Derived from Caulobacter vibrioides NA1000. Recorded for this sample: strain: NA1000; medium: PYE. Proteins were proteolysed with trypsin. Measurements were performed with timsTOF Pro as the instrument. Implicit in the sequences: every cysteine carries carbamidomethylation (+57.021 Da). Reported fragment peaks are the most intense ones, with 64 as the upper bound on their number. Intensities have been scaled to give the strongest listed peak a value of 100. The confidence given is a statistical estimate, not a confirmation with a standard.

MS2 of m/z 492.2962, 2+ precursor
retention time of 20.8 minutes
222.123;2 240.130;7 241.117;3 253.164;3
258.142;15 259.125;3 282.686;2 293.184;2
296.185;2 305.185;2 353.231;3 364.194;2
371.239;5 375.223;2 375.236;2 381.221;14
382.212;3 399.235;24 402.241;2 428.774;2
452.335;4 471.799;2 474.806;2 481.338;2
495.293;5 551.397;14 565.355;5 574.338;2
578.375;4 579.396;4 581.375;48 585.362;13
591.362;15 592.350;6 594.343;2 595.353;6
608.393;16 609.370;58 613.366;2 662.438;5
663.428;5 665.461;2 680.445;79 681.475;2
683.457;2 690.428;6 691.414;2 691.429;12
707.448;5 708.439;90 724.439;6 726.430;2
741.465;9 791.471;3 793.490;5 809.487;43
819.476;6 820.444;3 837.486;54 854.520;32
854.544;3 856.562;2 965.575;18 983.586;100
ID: ELRPIVEK (0.99)
Formula: C44H78N12O13 | Monoisotopic mass: 982.5811 Da | Precursor error: -3.3 ppm | Cleavages seen: 6 of 7 | Protein match: Large ribosomal subunit protein bL17 (rplQ, B8H4G0) | Observed mass: 982.578 Da | Order not shown by the fragments: P4-I5
Fragment assignments:
m/z 240.130: b4-NH3++
m/z 258.142: y2-H2O
m/z 259.125: y2-NH3
m/z 293.184: y5++
m/z 296.185: b5-H2O++
m/z 305.185: b5++
m/z 371.239: y6++
m/z 375.223: y3
m/z 381.221: b3-H2O
m/z 382.212: b3-NH3
m/z 399.235: b3
m/z 581.375: a5
m/z 585.362: y5
m/z 591.362: b5-H2O
m/z 592.350: b5-NH3
m/z 609.370: b5
m/z 680.445: a6
m/z 690.428: b6-H2O
m/z 691.414: b6-NH3
m/z 708.439: b6
m/z 724.439: y6-NH3
m/z 741.465: y6
m/z 809.487: a7
m/z 819.476: b7-H2O
m/z 820.444: b7-NH3
m/z 837.486: b7
m/z 854.544: y7
m/z 983.586: p